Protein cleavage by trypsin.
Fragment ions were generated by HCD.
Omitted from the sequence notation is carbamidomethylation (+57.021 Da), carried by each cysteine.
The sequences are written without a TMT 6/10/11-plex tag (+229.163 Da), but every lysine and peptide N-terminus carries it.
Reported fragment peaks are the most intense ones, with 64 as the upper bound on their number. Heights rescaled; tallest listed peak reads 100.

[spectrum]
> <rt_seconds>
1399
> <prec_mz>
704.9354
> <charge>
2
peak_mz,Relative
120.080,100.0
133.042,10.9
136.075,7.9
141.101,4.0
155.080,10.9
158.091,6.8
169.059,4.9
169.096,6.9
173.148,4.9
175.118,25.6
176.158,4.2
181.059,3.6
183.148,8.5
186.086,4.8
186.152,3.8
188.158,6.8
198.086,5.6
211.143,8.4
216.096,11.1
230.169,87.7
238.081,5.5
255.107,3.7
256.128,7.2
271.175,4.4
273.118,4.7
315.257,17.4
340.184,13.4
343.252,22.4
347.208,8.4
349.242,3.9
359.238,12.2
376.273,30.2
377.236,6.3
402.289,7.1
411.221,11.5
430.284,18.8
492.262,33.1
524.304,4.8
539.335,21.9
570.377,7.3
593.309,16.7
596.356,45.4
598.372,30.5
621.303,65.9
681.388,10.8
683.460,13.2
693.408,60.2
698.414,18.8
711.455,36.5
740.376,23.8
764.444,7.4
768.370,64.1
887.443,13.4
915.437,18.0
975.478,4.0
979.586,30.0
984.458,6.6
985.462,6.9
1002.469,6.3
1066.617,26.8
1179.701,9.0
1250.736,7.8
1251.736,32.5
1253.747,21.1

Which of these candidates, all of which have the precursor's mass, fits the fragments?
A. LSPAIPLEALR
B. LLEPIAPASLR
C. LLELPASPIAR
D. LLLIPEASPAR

(A)
Series b and y, matched ions: 9 for A, 3 for B, 4 for C and 3 for D.

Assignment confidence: confident, 99%
Assigned peaks: 158.091 -> y1-NH3, 175.118 -> y1, 230.169 -> intact tag, 256.128 -> internal-SPA, 271.175 -> y2-NH3, 315.257 -> a1, 340.184 -> internal-PLE, 343.252 -> b1, 359.238 -> y3, 402.289 -> a2, 411.221 -> internal-PLEA, 430.284 -> b2, 524.304 -> internal-PLEAL, 570.377 -> a4, 598.372 -> b4, 681.388 -> y6-NH3, 683.460 -> a5, 698.414 -> y6, 711.455 -> b5, 979.586 -> y9, 1066.617 -> y10